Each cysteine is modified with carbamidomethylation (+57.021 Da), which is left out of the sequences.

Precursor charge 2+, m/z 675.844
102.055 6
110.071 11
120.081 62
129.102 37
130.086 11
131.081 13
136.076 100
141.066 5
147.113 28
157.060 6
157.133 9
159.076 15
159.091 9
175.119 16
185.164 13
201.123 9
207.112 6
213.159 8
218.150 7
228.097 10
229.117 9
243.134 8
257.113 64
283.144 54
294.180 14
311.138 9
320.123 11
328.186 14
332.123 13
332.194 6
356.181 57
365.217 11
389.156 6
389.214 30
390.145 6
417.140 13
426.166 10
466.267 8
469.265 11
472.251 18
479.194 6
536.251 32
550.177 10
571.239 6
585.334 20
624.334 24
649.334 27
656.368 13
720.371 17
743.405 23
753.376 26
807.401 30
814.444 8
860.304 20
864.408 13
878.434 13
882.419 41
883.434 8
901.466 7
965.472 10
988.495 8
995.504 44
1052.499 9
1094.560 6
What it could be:
* (fo)-EVVLEEGTTAFK (90%)
Protein match: Platelet glycoprotein 4 (Cd36, Q08857); Protein positions: 41-52; Protein's organism: Mus musculus; Order not shown by the fragments: E1-V2, G7-T8
Assignments: y1 at 147.113 | y2 at 294.180 | y3 at 365.217 | y4 at 466.267 | y6 at 624.334 | y7 at 753.376 | y8 at 882.419 | y9 at 995.504 | b2 at 257.113 | b3 at 356.181 | b4 at 469.265 | y1-H2O at 129.102 | y1-NH3 at 130.086 | y8-H2O at 864.408 | a2 at 229.117 | a3 at 328.186 | Imm-E at 102.055 | Imm-F at 120.081

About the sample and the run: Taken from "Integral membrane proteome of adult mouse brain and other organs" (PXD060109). Derived from Mus musculus. Sample conditions: genotype: wild type; material: heart; extract: integral membrane fraction (carbonate-extracted); time: adult. The digest was prepared with trypsin.